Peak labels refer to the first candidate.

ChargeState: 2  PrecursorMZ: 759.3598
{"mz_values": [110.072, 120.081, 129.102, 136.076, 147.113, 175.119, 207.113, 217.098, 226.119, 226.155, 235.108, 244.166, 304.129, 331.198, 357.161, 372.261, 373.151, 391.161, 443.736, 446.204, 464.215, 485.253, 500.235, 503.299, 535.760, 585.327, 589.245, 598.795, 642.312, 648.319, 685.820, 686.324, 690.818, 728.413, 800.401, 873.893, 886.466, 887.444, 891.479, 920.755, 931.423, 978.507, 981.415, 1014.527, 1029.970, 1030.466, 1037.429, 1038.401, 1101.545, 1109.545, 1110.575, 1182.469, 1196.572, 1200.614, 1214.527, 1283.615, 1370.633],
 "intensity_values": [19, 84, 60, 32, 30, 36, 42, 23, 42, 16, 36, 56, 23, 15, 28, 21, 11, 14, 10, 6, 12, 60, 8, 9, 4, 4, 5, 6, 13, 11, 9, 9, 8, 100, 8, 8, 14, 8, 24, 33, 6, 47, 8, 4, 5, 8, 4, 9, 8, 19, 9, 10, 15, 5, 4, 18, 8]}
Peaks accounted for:
| m/z | ion |
|---|---|
| 147.113 | y1 |
| 244.166 | y2 |
| 372.261 | y3 |
| 503.299 | y4 |
| 728.413 | y6 |
| 891.479 | y7 |
| 978.507 | y8 |
| 1109.545 | y9 |
| 1196.572 | y10 |
| 598.795 | y10^2 |
| 1283.615 | y11 |
| 642.312 | y11^2 |
| 1370.633 | y12 |
| 685.820 | y12^2 |
| 235.108 | b2 |
| 129.102 | y1-H2O |
| 226.155 | y2-H2O |
| 217.098 | b2-H2O |
| 304.129 | b3-H2O |
| 391.161 | b4-H2O |
| 207.113 | a2 |
| 226.119 | PQ internal |
| 357.161 | PQM internal |
| 485.253 | PQMK internal |
| 120.081 | imm. F |
| 136.076 | imm. Y |
| 686.324 | y12^2 13C |
Sequences that fit:
1) FSSSMSYPQMKPK (confident, 99%)
Molecular formula: C67H104N16O20S2 | Mass error: -0.2 ppm | Share of listed intensity explained: 74% | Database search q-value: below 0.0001 | Organism: Mus musculus | Neutral mass: 1516.705 Da | Stretches of unproven order: P8-Q9

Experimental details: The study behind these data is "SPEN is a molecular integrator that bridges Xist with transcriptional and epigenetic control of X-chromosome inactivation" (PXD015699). Origin (species): Mus musculus. The sample: material: nuclear extract; extract: GFP-trap immunoprecipitate. Protease for the digest: trypsin. Peptides were fragmented with HCD and the spectra were recorded on Q Exactive HF-X.